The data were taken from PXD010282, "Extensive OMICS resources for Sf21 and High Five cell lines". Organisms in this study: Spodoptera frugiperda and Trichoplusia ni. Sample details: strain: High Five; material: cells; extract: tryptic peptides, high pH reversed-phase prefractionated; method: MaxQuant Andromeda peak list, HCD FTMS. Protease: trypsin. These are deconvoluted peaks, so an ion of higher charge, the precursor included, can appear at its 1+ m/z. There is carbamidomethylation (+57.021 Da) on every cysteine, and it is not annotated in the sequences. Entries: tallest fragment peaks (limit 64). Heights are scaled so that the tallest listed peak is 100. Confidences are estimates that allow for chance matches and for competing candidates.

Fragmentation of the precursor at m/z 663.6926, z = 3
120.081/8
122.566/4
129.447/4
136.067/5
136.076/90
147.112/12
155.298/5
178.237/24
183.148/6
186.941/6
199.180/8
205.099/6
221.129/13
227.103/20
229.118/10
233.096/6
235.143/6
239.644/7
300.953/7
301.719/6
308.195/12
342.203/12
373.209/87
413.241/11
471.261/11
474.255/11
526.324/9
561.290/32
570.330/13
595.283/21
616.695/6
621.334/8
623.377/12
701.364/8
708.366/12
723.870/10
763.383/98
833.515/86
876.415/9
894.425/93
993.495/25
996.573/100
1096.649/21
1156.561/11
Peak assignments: 136.076 (imm(Y)), 147.112 (y1), 205.099 (internal MT-CO), 227.103 (internal PE), 229.118 (b2), 233.096 (internal MT), 308.195 (internal PPL), 342.203 (b3), 373.209 (y3), 413.241 (internal N[+0.9840]LIA), 471.261 (internal PPLY), 474.255 (y4), 526.324 (b5), 561.290 (y5), 570.330 (internal PPLYV), 623.377 (b6), 723.870 (y13-NH3++), 763.383 (y7), 833.515 (b8), 876.415 (y8-H2O), 894.425 (y8), 993.495 (y9), 996.573 (b9), 1156.561 (y10)
Proposed peptide: IN[+0.9840]LIAPPLYVMTTSTPEK (near certain, 98%)
Elemental formula: C91H149N19O28S | Monoisotopic mass: 1988.0540 Da | Mass error: +1.0 ppm | Bonds covered: 12 of 17 | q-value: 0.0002 | Precursor neutral mass: 1988.056 Da | Stretches of unproven order: I1-N2, I4-A5, P7-L8, P16-E17